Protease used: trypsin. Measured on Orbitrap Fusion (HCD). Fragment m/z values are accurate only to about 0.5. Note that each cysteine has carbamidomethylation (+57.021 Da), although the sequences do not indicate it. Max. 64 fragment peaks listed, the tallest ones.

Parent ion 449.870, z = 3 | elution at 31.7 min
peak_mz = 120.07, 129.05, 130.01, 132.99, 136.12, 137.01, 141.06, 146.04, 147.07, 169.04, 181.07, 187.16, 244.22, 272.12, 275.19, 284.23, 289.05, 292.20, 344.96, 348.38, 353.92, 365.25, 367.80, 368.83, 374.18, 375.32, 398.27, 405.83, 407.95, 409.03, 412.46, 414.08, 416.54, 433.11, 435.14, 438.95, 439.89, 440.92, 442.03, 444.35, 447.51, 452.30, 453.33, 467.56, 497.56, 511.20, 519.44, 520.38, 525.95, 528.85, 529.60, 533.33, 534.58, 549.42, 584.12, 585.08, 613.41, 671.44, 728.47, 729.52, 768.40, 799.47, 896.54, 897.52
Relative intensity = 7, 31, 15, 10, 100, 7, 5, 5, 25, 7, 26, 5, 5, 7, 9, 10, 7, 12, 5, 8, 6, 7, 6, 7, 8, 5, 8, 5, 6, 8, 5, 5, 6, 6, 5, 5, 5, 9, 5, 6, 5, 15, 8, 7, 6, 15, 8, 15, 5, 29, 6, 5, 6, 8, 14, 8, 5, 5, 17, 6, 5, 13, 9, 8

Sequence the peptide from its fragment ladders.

Taking the precursor at m/z 449.870 with its charge of 3+, we get a neutral mass of 1346.588 Da.

For the y series, read from the C-terminus and start from water plus a proton (19.018):
y1 147.07: +128.05 = K/Q
y2 284.23: +137.16 = H
y3 398.27: +114.04 = N
y5 671.44: +273.17 = maybe C(+57.02) + L/I, or S + W; order not shown
y6 728.47: +57.03 = G
y7 799.47: +71.00 = A
y8 896.54: +97.07 = P
End of the y ladder to MH+: 451.06 = a gap of unknown composition

b-ion series, N-terminus onward, starting at 1.007 (a proton):
b2 292.20: +291.19 = maybe C(+57.02) + M, or K/Q + Y; order not shown
b3 452.30: +160.10 = C(+57.02)
b4 549.42: +97.12 = P

So far the sequence reads <291.19>CPAG<273.17>NH(K/Q), with masses in place of the unread parts.

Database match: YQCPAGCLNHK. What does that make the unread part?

291.19 Da is YQ, whose residues add up to 291.122.
273.17 Da is C(+57.02)L, whose residues add up to 273.115.
The whole peptide comes to 1346.586 Da, against 1346.588 measured.

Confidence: confident, 99%
Peak assignments: 129.05 = y1-H2O | 136.12 = immonium Y | 147.07 = y1 | 275.19 = b2-NH3 or b4 2+ | 284.23 = y2 | 292.20 = b2 | 398.27 = y3 | 452.30 = b3 | 528.85 = y9 2+ | 549.42 = b4 | 671.44 = y5 | 728.47 = y6 | 729.52 = y6 13C | 799.47 = y7 | 896.54 = y8